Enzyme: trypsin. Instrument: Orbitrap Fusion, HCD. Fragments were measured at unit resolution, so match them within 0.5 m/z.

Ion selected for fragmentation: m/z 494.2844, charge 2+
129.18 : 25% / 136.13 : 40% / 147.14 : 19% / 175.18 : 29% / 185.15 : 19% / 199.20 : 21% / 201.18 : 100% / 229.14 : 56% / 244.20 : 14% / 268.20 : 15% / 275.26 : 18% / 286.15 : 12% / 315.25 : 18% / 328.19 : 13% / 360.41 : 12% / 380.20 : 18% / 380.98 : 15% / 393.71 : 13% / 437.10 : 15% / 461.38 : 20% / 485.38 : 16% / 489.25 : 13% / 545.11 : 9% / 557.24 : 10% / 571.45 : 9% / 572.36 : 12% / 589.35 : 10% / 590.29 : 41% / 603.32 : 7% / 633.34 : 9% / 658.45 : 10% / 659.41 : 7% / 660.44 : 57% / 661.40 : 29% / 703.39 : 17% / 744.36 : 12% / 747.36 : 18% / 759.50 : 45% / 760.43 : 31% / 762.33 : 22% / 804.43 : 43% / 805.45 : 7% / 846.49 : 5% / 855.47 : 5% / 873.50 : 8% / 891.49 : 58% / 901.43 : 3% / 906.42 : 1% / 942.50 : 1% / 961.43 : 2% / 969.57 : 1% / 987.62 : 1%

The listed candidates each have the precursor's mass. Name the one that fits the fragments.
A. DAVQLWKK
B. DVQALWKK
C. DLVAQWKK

The answer is C. Matched ions (b and y): 5 for A, 4 for B and 10 for C.

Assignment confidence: very strong
Interpreted peaks:
129.18  y1-H2O
147.14  y1
201.18  a2
229.14  b2
275.26  y2
328.19  b3
380.20  y6++
437.10  y7++
461.38  y3
485.38  parent-H2O++
572.36  y4-NH3
589.35  y4
660.44  y5
661.40  y5 iso1
759.50  y6
855.47  y7-NH3